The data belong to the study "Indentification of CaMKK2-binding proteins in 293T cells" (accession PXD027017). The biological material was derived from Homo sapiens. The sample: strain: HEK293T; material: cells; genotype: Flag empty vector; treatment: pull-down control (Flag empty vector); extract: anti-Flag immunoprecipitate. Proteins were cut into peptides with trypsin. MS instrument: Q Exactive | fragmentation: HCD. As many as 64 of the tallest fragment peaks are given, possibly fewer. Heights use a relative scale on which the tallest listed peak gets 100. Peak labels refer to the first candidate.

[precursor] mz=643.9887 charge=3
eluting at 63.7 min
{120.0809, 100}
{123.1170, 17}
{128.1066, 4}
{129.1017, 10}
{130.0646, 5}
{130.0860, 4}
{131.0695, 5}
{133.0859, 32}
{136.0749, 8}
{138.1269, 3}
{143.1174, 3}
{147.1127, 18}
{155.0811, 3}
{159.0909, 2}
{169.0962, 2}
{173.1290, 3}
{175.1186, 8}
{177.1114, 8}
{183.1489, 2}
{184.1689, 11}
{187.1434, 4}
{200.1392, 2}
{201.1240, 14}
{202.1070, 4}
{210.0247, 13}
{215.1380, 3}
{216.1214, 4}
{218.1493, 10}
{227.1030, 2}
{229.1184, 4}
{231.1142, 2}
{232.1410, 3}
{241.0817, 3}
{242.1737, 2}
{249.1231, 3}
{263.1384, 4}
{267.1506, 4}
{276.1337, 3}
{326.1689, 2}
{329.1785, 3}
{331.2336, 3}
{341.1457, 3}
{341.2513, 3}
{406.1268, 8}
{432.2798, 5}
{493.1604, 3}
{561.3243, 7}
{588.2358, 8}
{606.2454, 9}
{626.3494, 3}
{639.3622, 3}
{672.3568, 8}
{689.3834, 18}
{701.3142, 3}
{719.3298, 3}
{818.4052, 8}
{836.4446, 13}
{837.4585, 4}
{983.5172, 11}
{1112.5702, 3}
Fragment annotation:
y1 +K 147.11
y2 +A 218.15
y3 +L 331.23
y4 +T 432.28
y5 +E 561.32
y6 +Q 689.38
y7 +F 836.44
y8 +F 983.52
y9 +E 1112.57
b2 +LS 201.12
b5 +M(+15.99)EE 606.25
b6 +L 719.33
b7 +V 818.41
y1-H2O 129.10
y1-NH3 130.09
y2-H2O 200.14
y6-NH3 672.36
b5-H2O 588.24
b6-H2O 701.31
a2 173.13
TL-CO internal 187.14
TL internal 215.14
VE internal 229.12
FQ internal 276.13
M(+15.99)EE internal 406.13
SM(+15.99)EE internal 493.16
F immonium 120.08
Likeliest peptide: LSM(+15.99)EELVEFFQETLAK
Confidence: very strong, 99%
Runners-up: none
Theoretical neutral mass: 1928.9441 Da | Precursor error: +0.1 ppm | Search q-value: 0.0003 | Protein: USP6 N-terminal-like protein (USP6NL, Q92738) | Species: Homo sapiens | Observed mass: 1928.944 Da | Order taken from the database: L1-S2, M3-E5